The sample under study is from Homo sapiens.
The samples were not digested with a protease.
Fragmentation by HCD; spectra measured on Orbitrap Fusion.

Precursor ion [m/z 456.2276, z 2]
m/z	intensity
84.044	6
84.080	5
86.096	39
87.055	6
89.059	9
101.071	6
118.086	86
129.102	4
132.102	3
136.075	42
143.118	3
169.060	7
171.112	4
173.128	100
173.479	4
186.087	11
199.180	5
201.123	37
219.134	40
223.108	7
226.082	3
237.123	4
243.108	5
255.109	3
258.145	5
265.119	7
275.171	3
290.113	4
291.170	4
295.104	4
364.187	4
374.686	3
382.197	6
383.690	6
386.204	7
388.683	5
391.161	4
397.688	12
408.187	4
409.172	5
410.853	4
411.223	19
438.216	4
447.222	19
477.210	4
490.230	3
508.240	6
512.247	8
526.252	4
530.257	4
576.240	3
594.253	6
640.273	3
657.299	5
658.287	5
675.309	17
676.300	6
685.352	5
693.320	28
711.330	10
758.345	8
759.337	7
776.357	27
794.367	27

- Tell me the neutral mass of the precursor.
  First m/z − 1.00728, then × 2: 910.441 Da.

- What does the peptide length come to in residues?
  It contains 9 residues.

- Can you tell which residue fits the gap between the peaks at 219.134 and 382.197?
  Observed difference: 163.063. Matching residue: tyrosine (Y). Residue mass: 163.063.

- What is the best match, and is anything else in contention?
  SLGQGSYTV
ID confidence: secure

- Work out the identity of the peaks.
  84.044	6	immonium Q-NH3
84.080	5	?
86.096	39	immonium L/I
87.055	6	?
89.059	9	?
101.071	6	immonium Q
118.086	86	y1+
129.102	4	?
132.102	3	?
136.075	42	immonium Y
143.118	3	internal LG-CO
169.060	7	?
171.112	4	internal LG
173.128	100	a2+
173.479	4	?
186.087	11	internal GQ
199.180	5	?
201.123	37	b2+
219.134	40	y2+
223.108	7	?
226.082	3	?
237.123	4	internal YT-CO
243.108	5	internal GQG
255.109	3	?
258.145	5	b3+
265.119	7	internal YT
275.171	3	?
290.113	4	?
291.170	4	?
295.104	4	?
364.187	4	y3-H2O+
374.686	3	?
382.197	6	y3+
383.690	6	?
386.204	7	b4+
388.683	5	?
391.161	4	?
397.688	12	?
408.187	4	?
409.172	5	internal GSYT
410.853	4	?
411.223	19	?
438.216	4	?
447.222	19	precursor-H2O++
477.210	4	?
490.230	3	?
508.240	6	y5-H2O+
512.247	8	b6-H2O+
526.252	4	y5+
530.257	4	b6+
576.240	3	?
594.253	6	?
640.273	3	?
657.299	5	?
658.287	5	?
675.309	17	b7-H2O+
676.300	6	?
685.352	5	?
693.320	28	b7+
711.330	10	y7+
758.345	8	?
759.337	7	?
776.357	27	b8-H2O+
794.367	27	b8+